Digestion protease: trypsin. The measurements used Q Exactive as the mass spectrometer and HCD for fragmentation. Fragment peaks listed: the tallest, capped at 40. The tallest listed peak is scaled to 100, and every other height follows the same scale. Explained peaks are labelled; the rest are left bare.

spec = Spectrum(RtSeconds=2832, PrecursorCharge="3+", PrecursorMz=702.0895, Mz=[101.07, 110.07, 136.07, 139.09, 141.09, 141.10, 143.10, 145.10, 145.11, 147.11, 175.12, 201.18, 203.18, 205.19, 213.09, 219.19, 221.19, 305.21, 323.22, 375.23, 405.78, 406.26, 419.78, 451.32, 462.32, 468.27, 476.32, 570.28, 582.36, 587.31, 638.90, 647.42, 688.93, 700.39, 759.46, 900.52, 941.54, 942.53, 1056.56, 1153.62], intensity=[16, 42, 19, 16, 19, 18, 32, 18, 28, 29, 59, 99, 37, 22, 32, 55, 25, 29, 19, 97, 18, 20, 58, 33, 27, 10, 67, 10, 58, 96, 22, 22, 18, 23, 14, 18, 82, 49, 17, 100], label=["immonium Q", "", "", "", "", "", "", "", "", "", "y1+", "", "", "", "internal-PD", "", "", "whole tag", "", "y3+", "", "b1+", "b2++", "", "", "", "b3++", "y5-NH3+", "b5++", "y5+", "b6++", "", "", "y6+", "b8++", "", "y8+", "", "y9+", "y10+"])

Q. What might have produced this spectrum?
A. [iTRAQ8plex]-TK[iTRAQ8plex]LPDLQIPDVTR
Confidence: very strong, 99%